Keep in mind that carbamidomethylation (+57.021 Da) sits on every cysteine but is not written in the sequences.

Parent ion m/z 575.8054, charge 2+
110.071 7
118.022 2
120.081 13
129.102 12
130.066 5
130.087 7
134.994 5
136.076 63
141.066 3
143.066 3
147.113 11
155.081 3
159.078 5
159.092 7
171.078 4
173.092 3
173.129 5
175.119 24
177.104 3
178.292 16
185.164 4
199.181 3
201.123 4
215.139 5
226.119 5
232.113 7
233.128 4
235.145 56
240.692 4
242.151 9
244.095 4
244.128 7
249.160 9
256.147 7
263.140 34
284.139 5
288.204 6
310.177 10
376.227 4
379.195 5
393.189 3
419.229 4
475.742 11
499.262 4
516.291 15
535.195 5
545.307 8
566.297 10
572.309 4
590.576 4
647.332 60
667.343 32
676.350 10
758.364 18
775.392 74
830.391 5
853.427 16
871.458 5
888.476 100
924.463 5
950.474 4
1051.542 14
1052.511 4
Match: VYLQMNNLR
Chance of being right: 0.70
Could also be: VYLQMNNIR (prob. 0.30)
Mass alone cannot separate the I and L versions.
Annotation, taking the likeliest candidate:
110.071 7 ?
118.022 2 ?
120.081 13 ?
129.102 12 ?
130.066 5 ?
130.087 7 ?
134.994 5 ?
136.076 63 Imm-Y
141.066 3 ?
143.066 3 ?
147.113 11 ?
155.081 3 ?
159.078 5 ?
159.092 7 ?
171.078 4 ?
173.092 3 ?
173.129 5 ?
175.119 24 y_1
177.104 3 ?
178.292 16 ?
185.164 4 ?
199.181 3 ?
201.123 4 ?
215.139 5 ?
226.119 5 ?
232.113 7 ?
233.128 4 ?
235.145 56 a_2
240.692 4 ?
242.151 9 LQ internal
244.095 4 ?
244.128 7 ?
249.160 9 ?
256.147 7 ?
263.140 34 b_2
284.139 5 ?
288.204 6 y_2
310.177 10 ?
376.227 4 b_3
379.195 5 ?
393.189 3 ?
419.229 4 ?
475.742 11 ?
499.262 4 y_4-NH3
516.291 15 y_4
535.195 5 ?
545.307 8 ?
566.297 10 ?
572.309 4 ?
590.576 4 ?
647.332 60 y_5
667.343 32 ?
676.350 10 ?
758.364 18 y_6-NH3
775.392 74 y_6
830.391 5 ?
853.427 16 ?
871.458 5 y_7-NH3
888.476 100 y_7
924.463 5 ?
950.474 4 ?
1051.542 14 y_8
1052.511 4 ?

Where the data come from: Species in the dataset: Homo sapiens and Mus musculus. Experimental condition: material: testis lysate; treatment: control IgG pull-down. The digest was prepared with trypsin. The data come from Orbitrap Fusion Lumos. Fragment m/z values are singly charged equivalents where a charge could be assigned, and as recorded otherwise.